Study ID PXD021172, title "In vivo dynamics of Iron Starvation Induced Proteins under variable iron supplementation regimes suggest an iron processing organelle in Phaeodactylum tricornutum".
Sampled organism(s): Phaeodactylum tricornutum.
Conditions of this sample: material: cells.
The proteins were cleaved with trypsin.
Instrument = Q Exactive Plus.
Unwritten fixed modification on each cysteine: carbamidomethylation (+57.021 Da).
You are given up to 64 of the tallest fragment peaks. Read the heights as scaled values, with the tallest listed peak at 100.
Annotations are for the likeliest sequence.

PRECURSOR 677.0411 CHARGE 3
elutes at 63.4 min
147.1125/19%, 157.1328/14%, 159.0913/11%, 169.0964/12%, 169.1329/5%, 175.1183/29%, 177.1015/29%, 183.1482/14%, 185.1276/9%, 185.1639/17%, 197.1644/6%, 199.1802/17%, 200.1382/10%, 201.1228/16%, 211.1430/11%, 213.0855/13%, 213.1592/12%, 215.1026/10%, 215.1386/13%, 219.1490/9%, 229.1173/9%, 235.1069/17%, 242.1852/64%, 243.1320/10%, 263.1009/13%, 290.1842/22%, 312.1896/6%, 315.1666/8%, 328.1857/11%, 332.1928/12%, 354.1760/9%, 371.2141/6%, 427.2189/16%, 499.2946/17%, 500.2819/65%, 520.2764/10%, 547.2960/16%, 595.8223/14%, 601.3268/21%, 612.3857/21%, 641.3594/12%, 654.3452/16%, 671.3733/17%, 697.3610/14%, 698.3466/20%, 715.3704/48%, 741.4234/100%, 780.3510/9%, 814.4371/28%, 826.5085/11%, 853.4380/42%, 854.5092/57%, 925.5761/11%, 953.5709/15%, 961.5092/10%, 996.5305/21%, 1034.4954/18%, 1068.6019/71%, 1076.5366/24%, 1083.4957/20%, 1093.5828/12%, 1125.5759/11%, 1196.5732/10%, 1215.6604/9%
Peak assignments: 147.1125 y1, 169.0964 internal-PA, 185.1639 internal-LV-28, 213.1592 internal-LV, 215.1026 internal-VD, 215.1386 internal-TL, 235.1069 internal-DF-28, 243.1320 internal-LE, 263.1009 internal-DF, 315.1666 y3-17, 328.1857 internal-LVD, 332.1928 y3, 354.1760 internal-PAGQ, 371.2141 b6^2, 499.2946 b4, 500.2819 y5, 601.3268 y6, 612.3857 b5, 671.3733 parent-17^3, 697.3610 y7-18, 698.3466 y7-17, 715.3704 y7, 741.4234 b6, 814.4371 y8, 826.5085 a7, 854.5092 b7, 925.5761 a8, 953.5709 b8, 961.5092 y9, 1068.6019 b9, 1076.5366 y10, 1215.6604 b10
Putative peptide: RQTLLELVDFVNTPAGQK
Estimated probability: 0.99
Theoretical neutral mass: 2028.1004 Da
Precursor error: +0.5 ppm
Backbone bonds with an ion: 12 of 17
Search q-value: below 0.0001
Protein: Serine/threonine protein phosphatase 2A regulatory subunit (PTTT1_LOCUS55656, A0A8J9SHK1)
Organism: Phaeodactylum tricornutum
Order not fixed by the main ion series: R1-L4, P14-A15, G16-Q17